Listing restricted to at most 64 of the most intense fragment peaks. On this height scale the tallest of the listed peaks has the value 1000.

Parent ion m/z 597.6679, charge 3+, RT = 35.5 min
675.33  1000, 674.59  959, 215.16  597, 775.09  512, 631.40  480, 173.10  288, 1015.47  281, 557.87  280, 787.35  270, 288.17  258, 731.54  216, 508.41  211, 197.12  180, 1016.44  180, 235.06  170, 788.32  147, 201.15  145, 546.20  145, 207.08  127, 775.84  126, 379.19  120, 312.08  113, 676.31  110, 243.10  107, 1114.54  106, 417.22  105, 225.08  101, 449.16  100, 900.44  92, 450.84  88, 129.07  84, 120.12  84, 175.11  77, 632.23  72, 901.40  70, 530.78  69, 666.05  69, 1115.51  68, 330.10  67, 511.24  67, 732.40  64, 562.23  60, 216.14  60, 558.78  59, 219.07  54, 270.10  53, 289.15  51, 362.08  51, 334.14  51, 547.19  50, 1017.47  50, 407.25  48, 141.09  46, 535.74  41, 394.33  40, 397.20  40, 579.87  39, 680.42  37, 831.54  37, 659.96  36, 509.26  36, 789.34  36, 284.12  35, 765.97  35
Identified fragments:
120.12,imm. F
175.11,y1
215.16,a2
225.08,b2-H2O
243.10,b2
270.10,y2-H2O
288.17,y2
312.08,b3-H2O
330.10,b3
394.33,y6(2+)
417.22,y3
450.84,y7(2+)
508.41,y8(2+)
546.20,y4
547.19,y4 isotope
557.87,y9(2+)
631.40,y10(2+)
675.33,y11(2+)
731.54,y12(2+)
765.97,y13-H2O(2+)
775.09,y13(2+)
787.35,y6
788.32,y6 isotope
831.54,y14(2+)
900.44,y7
1015.47,y8
1016.44,y8 isotope
1114.54,y9
1115.51,y9 isotope
Putative peptide: ELSLSFVDILKEELR 0.99
Mods: none | Elemental formula: C81H135N19O26 | Precursor mass error: -0.4 ppm | Matched intensity: 61% | Bonds covered: 13 of 14 | Protein match: CLIP-associating protein (chb, Q9NBD7) | Protein positions: 365-379 | Residues whose order the peaks leave open: L10-K11

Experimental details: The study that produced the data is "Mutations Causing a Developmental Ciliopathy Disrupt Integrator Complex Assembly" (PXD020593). Organisms in this study: Drosophila melanogaster and Homo sapiens. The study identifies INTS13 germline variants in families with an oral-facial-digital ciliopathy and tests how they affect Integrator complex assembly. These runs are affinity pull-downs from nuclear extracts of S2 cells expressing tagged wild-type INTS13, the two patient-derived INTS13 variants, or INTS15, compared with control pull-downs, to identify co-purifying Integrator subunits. The sample: strain: S2. For digestion, trypsin was used. Instrument used: Orbitrap Fusion. The fragment scans are low resolution (about ±0.5 m/z).